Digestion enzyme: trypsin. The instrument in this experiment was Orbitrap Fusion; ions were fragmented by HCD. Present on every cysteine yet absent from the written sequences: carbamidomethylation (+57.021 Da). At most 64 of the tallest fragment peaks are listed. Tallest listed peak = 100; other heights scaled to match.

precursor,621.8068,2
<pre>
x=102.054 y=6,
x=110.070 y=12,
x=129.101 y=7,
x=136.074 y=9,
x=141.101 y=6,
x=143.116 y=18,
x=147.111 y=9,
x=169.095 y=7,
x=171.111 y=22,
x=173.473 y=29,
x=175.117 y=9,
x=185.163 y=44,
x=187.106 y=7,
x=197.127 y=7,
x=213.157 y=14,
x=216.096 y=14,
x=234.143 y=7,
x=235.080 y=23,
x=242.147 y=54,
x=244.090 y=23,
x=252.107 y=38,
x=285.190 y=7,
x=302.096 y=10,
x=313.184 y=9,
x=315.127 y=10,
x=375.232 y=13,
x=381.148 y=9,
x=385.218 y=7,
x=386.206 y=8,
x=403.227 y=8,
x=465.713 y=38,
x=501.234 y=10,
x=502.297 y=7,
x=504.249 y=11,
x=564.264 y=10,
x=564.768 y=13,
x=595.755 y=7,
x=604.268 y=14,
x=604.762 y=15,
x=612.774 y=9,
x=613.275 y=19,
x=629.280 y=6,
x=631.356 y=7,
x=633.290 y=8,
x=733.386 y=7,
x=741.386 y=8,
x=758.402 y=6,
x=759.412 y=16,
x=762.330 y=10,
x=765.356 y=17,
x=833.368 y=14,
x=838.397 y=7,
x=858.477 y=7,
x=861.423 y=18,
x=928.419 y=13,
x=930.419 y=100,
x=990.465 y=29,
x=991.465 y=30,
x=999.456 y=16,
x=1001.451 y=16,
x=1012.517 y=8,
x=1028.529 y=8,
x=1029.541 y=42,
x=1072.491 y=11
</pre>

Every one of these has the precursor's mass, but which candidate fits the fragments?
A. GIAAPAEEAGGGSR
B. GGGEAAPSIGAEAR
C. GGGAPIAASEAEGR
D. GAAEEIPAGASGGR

Selected: A, GIAAPAEEAGGGSR. Matched b and y ion counts: 13 for A, 1 for B, 1 for C and 2 for D.

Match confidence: confident
Fragment annotation: 102.05: Imm-E, 143.12: a2, 171.11: b2, 175.12: y1, 242.15: b3, 285.19: a4, 313.18: b4, 315.13: int(EAGG), 465.71: y10++, 501.23: y11++, 504.25: y6, 633.29: y7, 762.33: y8, 833.37: y9, 930.42: y10, 1001.45: y11, 1072.49: y12